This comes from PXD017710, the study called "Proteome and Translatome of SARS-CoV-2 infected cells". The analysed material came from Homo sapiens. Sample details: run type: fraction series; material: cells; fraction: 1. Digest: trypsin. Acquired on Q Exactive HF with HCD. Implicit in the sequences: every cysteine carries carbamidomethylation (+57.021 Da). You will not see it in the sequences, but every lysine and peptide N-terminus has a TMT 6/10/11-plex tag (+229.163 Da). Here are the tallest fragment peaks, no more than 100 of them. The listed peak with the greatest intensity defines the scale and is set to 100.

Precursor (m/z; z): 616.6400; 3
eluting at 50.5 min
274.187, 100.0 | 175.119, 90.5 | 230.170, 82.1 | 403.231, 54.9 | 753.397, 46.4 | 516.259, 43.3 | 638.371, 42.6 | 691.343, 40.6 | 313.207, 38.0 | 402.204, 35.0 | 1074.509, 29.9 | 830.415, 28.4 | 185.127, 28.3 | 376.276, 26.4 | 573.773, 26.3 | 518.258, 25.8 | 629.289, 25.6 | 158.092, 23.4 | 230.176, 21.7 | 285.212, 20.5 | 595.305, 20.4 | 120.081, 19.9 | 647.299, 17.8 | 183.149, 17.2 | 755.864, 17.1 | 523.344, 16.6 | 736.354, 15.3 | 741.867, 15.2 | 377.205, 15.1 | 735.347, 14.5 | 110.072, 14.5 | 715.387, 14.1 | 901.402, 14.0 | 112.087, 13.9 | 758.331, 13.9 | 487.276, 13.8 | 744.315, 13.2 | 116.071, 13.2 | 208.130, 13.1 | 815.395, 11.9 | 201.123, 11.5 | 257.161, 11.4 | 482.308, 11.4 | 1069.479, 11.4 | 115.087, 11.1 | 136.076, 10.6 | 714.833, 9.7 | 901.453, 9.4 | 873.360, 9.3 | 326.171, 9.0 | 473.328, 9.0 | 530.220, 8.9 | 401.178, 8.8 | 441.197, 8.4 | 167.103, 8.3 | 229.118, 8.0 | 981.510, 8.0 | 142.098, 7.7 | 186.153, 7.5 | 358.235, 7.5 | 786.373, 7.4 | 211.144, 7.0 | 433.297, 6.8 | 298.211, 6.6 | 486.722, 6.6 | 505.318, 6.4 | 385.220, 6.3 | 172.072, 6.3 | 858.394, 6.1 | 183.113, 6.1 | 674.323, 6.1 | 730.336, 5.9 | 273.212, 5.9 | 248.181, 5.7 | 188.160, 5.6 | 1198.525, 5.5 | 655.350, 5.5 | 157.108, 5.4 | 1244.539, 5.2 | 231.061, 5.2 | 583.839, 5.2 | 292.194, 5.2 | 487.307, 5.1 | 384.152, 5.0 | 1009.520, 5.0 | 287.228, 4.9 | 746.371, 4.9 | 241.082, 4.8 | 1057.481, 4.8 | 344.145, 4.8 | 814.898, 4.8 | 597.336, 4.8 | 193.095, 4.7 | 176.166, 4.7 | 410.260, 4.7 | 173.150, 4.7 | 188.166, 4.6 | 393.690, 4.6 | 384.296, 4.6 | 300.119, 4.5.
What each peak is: {"immonium R-NH3": 112.087, "y(1)-H2O": 157.108, "y(1)-NH3": 158.092, "y(1)": 175.119, "intact tag": 230.170, "y(2)-NH3": 257.161, "y(2)": 274.187, "internal PLD": 326.171, "internal LDD": 344.145, "b(1)": 377.205, "y(3)-H2O": 385.220, "y(6)-NH3++": 393.690, "internal DRE": 401.178, "y(6)++": 402.204, "y(3)": 403.231, "b(2)-CH4SO": 410.260, "internal PLDD": 441.197, "y(8)++": 516.259, "y(4)": 518.258, "b(3)-CH4SO": 523.344, "internal REDE": 530.220, "y(9)++": 573.773, "p-CH4SO+++": 595.305, "y(5)-H2O": 629.289, "b(4)-CH4SO": 638.371, "y(5)": 647.299, "b(10)-NH3++": 714.833, "y(12)++": 736.354, "b(5)-CH4SO": 753.397, "y(6)-NH3": 786.373, "y(7)-NH3": 901.402, "b(7)-CH4SO": 981.510, "y(10)-NH3": 1244.539}
Leading candidate: M(+15.99)PLDDLDREDEVR
How sure: 0.99
Calculated monoisotopic mass: 1846.8934 Da | Matched intensity: 53% | Protein match: Nuclear pore complex protein Nup107 (NUP107, P57740) | Protein positions: 333-345